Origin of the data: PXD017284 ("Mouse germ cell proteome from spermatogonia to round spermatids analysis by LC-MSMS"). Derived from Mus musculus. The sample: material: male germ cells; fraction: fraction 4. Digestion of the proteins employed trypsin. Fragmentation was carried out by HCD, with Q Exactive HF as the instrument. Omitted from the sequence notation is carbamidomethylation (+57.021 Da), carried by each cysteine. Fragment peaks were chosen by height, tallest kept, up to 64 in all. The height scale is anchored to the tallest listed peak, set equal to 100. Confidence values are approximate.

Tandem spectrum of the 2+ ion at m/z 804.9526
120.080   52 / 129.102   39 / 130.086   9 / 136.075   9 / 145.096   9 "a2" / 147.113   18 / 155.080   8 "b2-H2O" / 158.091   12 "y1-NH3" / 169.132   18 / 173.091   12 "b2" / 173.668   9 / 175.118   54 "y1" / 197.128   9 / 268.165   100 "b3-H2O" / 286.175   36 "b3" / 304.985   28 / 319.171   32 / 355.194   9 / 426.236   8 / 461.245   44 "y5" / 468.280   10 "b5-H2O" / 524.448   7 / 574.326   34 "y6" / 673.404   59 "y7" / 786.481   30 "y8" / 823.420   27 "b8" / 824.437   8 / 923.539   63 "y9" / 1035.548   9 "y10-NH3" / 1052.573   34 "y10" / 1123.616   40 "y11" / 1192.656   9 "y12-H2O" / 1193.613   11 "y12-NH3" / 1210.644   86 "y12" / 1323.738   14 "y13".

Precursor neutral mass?
1607.891 Da, where the mass equals 2 times (m/z − 1.00728).

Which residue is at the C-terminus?
That is arginine (R).

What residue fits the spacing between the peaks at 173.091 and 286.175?
gap=113.084; residue=leucine or isoleucine (L/I); residue mass=113.084

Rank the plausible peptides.
ATLLSAEHIVIATGGR
Confidence: almost certain, 99%

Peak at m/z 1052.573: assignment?
m/z 1052.573 = y10; the last 10 residues (EHIVIATGGR), charge 1+.

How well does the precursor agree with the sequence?
Error -5.5 ppm vs. calculated m/z 804.9570.

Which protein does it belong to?
Thioredoxin reductase 2, mitochondrial (Txnrd2, Q9JLT4), residues 176 to 191.